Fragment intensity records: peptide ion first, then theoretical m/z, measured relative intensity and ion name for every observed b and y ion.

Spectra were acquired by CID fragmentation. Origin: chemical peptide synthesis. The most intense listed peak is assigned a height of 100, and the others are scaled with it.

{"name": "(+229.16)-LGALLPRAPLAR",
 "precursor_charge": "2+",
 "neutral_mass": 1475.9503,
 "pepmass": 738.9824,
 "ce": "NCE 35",
 "msms": {"342.22": [2, "y_6^2"],"343.25": [24, "b_1"],"359.24": [7, "y_3"],"390.75": [2, "y_7^2"],"400.28": [17, "b_2"],"447.29": [3, "y_8^2"],"456.29": [22, "y_4"],"471.31": [31, "b_3"],"475.82": [8, "b_7^2"],"511.34": [7, "b_8^2"],"527.33": [20, "y_5"],"539.35": [5, "y_10^2"],"559.87": [8, "b_9^2"],"567.86": [12, "y_11^2"],"584.40": [46, "b_4"],"616.41": [22, "b_10^2"],"651.93": [36, "b_11^2"],"683.43": [10, "y_6"],"697.48": [100, "b_5"],"780.48": [24, "y_7"],"794.53": [3, "b_6"],"893.57": [8, "y_8"],"950.63": [17, "b_7"],"1006.65": [10, "y_9"],"1021.67": [15, "b_8"],"1077.69": [3, "y_10"],"1118.72": [15, "b_9"],"1134.71": [8, "y_11"],"1231.81": [3, "b_10"],"1302.85": [73, "b_11"]}}

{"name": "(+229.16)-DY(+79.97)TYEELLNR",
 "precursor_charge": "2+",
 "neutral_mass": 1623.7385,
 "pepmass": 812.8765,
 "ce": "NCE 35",
 "msms": {"289.16": [3, "y_2"],"345.20": [7, "b_1"],"402.25": [5, "y_3"],"515.33": [20, "y_4"],"588.23": [3, "b_2"],"644.37": [16, "y_5"],"689.27": [3, "b_3"],"773.42": [100, "y_6"],"852.34": [6, "b_4"],"936.48": [3, "y_7"],"981.38": [19, "b_5"],"1037.53": [4, "y_8"],"1110.42": [23, "b_6"],"1223.51": [12, "b_7"],"1280.56": [5, "y_9"],"1336.59": [7, "b_8"],"1450.63": [7, "b_9"]}}

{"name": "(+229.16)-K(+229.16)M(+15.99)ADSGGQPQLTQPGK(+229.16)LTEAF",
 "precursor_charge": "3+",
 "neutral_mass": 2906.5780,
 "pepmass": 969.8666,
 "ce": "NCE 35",
 "msms": {"460.77": [9, "b_4^2"],"532.79": [2, "b_6^2"],"546.32": [11, "y_8^2"],"561.30": [2, "b_7^2"],"580.30": [1, "y_5"],"587.43": [2, "b_1"],"610.35": [1, "y_9^2"],"625.33": [28, "b_8^2"],"673.86": [3, "b_9^2"],"717.41": [1, "y_11^2"],"737.89": [19, "b_10^2"],"781.44": [1, "y_12^2"],"794.43": [32, "b_11^2"],"805.50": [1, "b_3"],"829.97": [34, "y_13^2"],"844.96": [9, "b_12^2"],"894.00": [9, "y_14^2"],"908.98": [69, "b_13^2"],"920.53": [8, "b_4"],"937.56": [5, "y_6"],"994.58": [6, "y_7"],"1007.56": [1, "b_5"],"1064.58": [2, "b_6"],"1091.63": [100, "y_8"],"1121.60": [3, "b_7"],"1164.65": [3, "b_16^2"],"1219.69": [13, "y_9"],"1221.19": [6, "b_17^2"],"1249.66": [38, "b_8"],"1320.74": [20, "y_10"],"1433.82": [7, "y_11"],"1474.77": [2, "b_10"],"1587.86": [2, "b_11"],"1658.93": [7, "y_13"],"1688.90": [1, "b_12"],"1816.96": [2, "b_13"],"1988.07": [2, "y_17"]}}

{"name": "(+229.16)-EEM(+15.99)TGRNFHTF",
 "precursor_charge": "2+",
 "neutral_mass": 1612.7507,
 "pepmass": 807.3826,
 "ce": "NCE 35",
 "msms": {"359.21": [20, "b_1"],"488.26": [40, "b_2"],"665.30": [20, "y_5"],"674.32": [100, "b_9^2"],"724.84": [80, "b_10^2"]}}

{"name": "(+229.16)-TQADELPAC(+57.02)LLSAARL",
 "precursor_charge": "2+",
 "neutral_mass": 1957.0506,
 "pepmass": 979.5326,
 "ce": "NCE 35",
 "msms": {"331.22": [9, "b_1"],"359.24": [2, "y_3"],"430.28": [4, "y_4"],"459.28": [19, "b_2"],"517.31": [7, "y_5"],"530.31": [13, "b_3"],"630.39": [7, "y_6"],"645.34": [100, "b_4"],"657.37": [2, "y_12^2"],"714.88": [9, "y_13^2"],"743.48": [13, "y_7"],"750.40": [6, "y_14^2"],"774.38": [59, "b_5"],"814.43": [15, "y_15^2"],"887.47": [80, "b_6"],"903.51": [11, "y_8"],"1055.56": [9, "b_8"],"1071.60": [59, "y_10"],"1184.68": [15, "y_11"],"1215.59": [7, "b_9"],"1313.72": [30, "y_12"],"1328.67": [4, "b_10"],"1428.75": [6, "y_13"],"1441.76": [4, "b_11"],"1499.79": [6, "y_14"],"1528.79": [2, "b_12"]}}

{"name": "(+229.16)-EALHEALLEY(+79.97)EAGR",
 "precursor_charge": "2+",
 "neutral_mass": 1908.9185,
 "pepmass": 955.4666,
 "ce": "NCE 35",
 "msms": {"303.18": [9, "y_3"],"359.21": [32, "b_1"],"430.25": [42, "b_2"],"432.22": [8, "y_4"],"459.19": [6, "y_7^2"],"497.28": [10, "b_7^2"],"515.73": [21, "y_8^2"],"543.33": [61, "b_3"],"615.77": [4, "y_10^2"],"618.35": [14, "b_9^2"],"675.25": [66, "y_5"],"680.39": [49, "b_4"],"684.30": [9, "y_11^2"],"739.86": [16, "b_10^2"],"740.85": [9, "y_12^2"],"776.36": [17, "y_13^2"],"804.29": [34, "y_6"],"809.44": [91, "b_5"],"839.90": [11, "b_12^2"],"868.41": [24, "b_13^2"],"880.47": [80, "b_6"],"917.38": [100, "y_7"],"993.56": [58, "b_7"],"1030.46": [58, "y_8"],"1101.50": [78, "y_9"],"1106.64": [39, "b_8"],"1230.54": [36, "y_10"],"1235.68": [46, "b_9"],"1367.60": [70, "y_11"],"1478.71": [7, "b_10"],"1480.68": [23, "y_12"],"1551.72": [27, "y_13"],"1607.76": [12, "b_11"],"1678.79": [6, "b_12"],"1735.81": [14, "b_13"]}}

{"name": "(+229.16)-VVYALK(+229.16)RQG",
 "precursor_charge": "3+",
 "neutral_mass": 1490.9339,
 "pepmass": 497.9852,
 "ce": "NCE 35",
 "msms": {"204.10": [4, "y_2"],"329.24": [35, "b_1"],"359.23": [8, "y_4^2"],"360.20": [6, "y_3"],"415.77": [15, "y_5^2"],"428.31": [50, "b_2"],"451.29": [17, "y_6^2"],"532.82": [31, "y_7^2"],"566.88": [100, "b_6^2"],"582.36": [65, "y_8^2"],"591.37": [50, "b_3"],"644.93": [27, "b_7^2"],"662.41": [71, "b_4"],"708.96": [2, "b_8^2"],"717.46": [4, "y_4"],"775.49": [10, "b_5"],"901.58": [2, "y_6"],"1064.64": [4, "y_7"]}}

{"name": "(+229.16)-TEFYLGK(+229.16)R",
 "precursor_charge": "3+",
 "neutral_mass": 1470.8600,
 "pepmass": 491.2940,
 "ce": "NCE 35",
 "msms": {"175.12": [11, "y_1"],"266.69": [2, "y_2^2"],"295.20": [5, "y_3^2"],"331.22": [7, "b_1"],"351.74": [9, "y_4^2"],"433.28": [11, "y_5^2"],"460.26": [49, "b_2"],"506.81": [100, "y_6^2"],"532.38": [1, "y_2"],"571.33": [18, "y_7^2"],"589.40": [6, "y_3"],"607.33": [53, "b_3"],"649.38": [90, "b_7^2"],"702.48": [3, "y_4"],"770.39": [47, "b_4"],"865.55": [1, "y_5"],"883.48": [7, "b_5"],"940.50": [2, "b_6"],"1141.66": [2, "y_7"]}}

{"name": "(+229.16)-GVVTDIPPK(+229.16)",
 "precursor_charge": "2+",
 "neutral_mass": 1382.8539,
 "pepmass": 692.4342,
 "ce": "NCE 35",
 "msms": {"287.19": [6, "b_1"],"376.28": [30, "y_1"],"386.26": [17, "b_2"],"473.33": [16, "y_2"],"485.33": [18, "b_3"],"570.38": [98, "y_3"],"586.38": [9, "b_4"],"701.40": [100, "b_5"],"798.49": [6, "y_5"],"814.49": [72, "b_6"],"899.54": [13, "y_6"],"911.54": [3, "b_7"],"998.61": [10, "y_7"],"1097.68": [2, "y_8"]}}

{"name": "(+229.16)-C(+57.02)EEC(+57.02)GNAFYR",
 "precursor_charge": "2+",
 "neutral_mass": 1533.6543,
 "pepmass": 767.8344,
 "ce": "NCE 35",
 "msms": {"338.18": [9, "y_2"],"390.20": [44, "b_1"],"485.25": [10, "y_3"],"519.24": [63, "b_2"],"556.29": [19, "y_4"],"648.29": [78, "b_3"],"670.33": [8, "y_5"],"727.35": [27, "y_6"],"808.32": [27, "b_4"],"865.34": [15, "b_5"],"887.38": [80, "y_7"],"979.38": [58, "b_6"],"1016.43": [77, "y_8"],"1050.42": [100, "b_7"],"1145.47": [55, "y_9"],"1197.49": [82, "b_8"],"1360.55": [39, "b_9"]}}